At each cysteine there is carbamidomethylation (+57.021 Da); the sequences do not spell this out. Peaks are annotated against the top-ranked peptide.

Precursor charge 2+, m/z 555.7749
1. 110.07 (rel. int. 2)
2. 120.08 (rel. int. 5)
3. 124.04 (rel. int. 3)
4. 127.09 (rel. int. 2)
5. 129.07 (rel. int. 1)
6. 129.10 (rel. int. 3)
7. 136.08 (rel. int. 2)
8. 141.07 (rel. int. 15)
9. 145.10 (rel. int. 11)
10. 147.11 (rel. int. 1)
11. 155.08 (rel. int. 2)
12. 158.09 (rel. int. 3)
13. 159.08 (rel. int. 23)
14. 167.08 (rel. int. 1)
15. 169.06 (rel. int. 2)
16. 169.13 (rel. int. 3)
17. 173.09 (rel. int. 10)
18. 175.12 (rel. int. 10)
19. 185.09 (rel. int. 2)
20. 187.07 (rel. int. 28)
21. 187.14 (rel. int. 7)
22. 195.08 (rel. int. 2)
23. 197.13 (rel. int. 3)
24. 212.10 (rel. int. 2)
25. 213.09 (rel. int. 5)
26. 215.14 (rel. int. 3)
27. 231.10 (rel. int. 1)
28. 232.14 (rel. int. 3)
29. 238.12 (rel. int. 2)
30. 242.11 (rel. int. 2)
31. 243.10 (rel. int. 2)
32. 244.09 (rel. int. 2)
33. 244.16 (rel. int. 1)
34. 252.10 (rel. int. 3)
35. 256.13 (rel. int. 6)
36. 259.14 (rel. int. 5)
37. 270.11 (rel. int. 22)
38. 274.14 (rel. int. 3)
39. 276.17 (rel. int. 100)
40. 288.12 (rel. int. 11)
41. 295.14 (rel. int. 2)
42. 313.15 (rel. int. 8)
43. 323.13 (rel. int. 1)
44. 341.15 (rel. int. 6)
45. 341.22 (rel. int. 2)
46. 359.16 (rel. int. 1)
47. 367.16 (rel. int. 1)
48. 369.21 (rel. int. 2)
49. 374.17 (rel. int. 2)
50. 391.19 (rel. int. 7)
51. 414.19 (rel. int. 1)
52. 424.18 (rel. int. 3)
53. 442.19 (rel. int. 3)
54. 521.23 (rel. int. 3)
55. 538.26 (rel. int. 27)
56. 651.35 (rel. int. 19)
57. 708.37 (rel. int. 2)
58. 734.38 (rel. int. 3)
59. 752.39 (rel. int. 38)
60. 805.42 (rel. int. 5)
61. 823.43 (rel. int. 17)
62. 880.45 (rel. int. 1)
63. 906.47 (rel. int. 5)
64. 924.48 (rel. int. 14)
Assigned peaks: 175.12: y1 | 276.17: y2 | 391.19: y3 | 538.26: y4 | 651.35: y5 | 752.39: y6 | 823.43: y7 | 924.48: y8 | 187.07: b2 | 288.12: b3 | 359.16: b4 | 158.09: y1-NH3 | 259.14: y2-NH3 | 374.17: y3-NH3 | 521.23: y4-NH3 | 734.38: y6-H2O | 805.42: y7-H2O | 906.47: y8-H2O | 169.06: b2-H2O | 270.11: b3-H2O | 341.15: b4-H2O | 442.19: b5-H2O | 159.08: a2 | 145.10: internal TA-CO | 155.08: internal TA-H2O | 173.09: internal TA | 187.14: internal TI-CO | 197.13: internal TI-H2O | 213.09: internal ET-H2O | 215.14: internal TI | 231.10: internal ET | 256.13: internal TAT-H2O | 274.14: internal TAT | 120.08: immonium F
Call: GETATIFDTR
Match confidence: high, 99%
PTMs: none
Elemental formula: C47H75N13O18
Calculated monoisotopic mass: 1109.5353 Da
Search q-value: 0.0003

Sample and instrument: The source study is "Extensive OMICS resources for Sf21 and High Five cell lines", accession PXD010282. Species in the dataset: Spodoptera frugiperda and Trichoplusia ni. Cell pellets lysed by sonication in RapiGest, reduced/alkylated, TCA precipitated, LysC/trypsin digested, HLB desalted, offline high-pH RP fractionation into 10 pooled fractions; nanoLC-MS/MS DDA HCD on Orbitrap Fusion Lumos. Experimental condition: strain: Sf21; material: cells; extract: tryptic peptides, high pH reversed-phase prefractionated; method: MaxQuant Andromeda peak list, HCD FTMS. Peptides were generated by digestion with trypsin. Peaks come from MaxQuant's processed lists, in which most multiply charged fragments are given as 1+.